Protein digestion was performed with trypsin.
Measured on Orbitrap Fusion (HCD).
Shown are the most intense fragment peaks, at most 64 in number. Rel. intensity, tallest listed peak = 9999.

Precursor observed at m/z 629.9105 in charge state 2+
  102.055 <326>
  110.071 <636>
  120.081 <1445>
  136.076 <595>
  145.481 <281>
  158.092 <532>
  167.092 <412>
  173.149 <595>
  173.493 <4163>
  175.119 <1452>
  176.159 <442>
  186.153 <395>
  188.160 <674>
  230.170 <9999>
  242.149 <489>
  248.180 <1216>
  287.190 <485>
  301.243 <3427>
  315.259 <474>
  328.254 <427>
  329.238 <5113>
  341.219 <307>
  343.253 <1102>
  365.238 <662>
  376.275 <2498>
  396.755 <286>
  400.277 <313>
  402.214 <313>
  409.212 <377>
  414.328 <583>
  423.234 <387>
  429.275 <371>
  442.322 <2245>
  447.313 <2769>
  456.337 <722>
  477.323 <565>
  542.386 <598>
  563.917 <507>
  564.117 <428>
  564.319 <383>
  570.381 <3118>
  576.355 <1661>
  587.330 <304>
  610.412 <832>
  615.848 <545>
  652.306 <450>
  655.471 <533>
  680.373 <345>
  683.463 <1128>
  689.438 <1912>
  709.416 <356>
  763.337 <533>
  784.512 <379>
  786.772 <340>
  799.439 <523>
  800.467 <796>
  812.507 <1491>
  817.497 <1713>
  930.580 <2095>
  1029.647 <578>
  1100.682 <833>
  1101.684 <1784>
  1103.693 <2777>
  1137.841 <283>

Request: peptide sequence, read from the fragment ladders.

Since the precursor at m/z 629.9105 has charge 2+, its neutral mass is 1257.806 Da.

We read the y series from the C-terminus, starting from water plus a proton (19.018):
y1 376.275: +357.257 = K(+229.16)
y2 447.313: +71.038 = A
y3 576.355: +129.042 = E
y4 689.438: +113.083 = L/I
y5 817.497: +128.059 = Q
y6 930.580: +113.083 = L/I
Delta (MH+ - last y): 328.23 = V with the terminal +229.16

The b series goes from the N-terminus, and its starting value is a proton (1.007):
b1 329.238: +328.231 = V with the terminal +229.16
b2 442.322: +113.084 = L/I
b3 570.381: +128.059 = Q
b4 683.463: +113.082 = L/I
b5 812.507: +129.044 = E
Whole peptide (MH+, less water) minus the last b ion: 428.30 = a gap that fits A + K(+229.16) (order open)

Assigned peptide [+229.1629]-VIQLEAK[+229.1629], theoretical mass 1257.806 Da. Caveat: nothing in these steps tells L from I.

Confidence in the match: 0.99
Marked peaks: 230.170 is cleaved tag | 329.238 is b1 | 301.243 is a1 | 570.381 is b3 | 447.313 is y2 | 376.275 is y1 | 442.322 is b2 | 930.580 is y6 | 689.438 is y4 | 817.497 is y5 | 576.355 is y3 | 812.507 is b5 | 683.463 is b4 | 800.467 is y5-NH3 | 542.386 is a3 | 414.328 is a2 | 655.471 is a4 | 242.149 is internal IQ | 784.512 is a5 | 102.055 is imm E